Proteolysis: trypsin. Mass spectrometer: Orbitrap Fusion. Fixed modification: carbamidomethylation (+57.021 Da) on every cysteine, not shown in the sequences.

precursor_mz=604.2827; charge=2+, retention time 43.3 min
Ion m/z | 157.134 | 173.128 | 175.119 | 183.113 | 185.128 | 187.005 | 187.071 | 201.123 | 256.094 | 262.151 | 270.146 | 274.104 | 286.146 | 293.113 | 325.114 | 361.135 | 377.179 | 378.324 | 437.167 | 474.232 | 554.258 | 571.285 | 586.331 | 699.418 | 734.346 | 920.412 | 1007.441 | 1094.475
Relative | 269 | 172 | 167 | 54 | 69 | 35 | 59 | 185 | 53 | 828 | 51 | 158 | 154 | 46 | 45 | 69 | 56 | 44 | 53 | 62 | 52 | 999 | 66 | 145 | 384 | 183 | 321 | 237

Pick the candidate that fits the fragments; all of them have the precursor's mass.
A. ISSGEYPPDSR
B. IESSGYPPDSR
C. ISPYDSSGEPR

A
The counts of b and y ions that match are 10 for A, 8 for B and 4 for C.

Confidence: confident
Fragment annotation:
173.128,a2
175.119,y1
183.113,b2-18
187.071,int GE
201.123,b2
256.094,int SGE-18
262.151,y2
270.146,b3-18
274.104,int SGE
286.146,y5(2+)
293.113,int EY
361.135,int SSGE
377.179,y3
437.167,int SGEY
474.232,y4
554.258,y5-17
571.285,y5
920.412,y8
1007.441,y9
1094.475,y10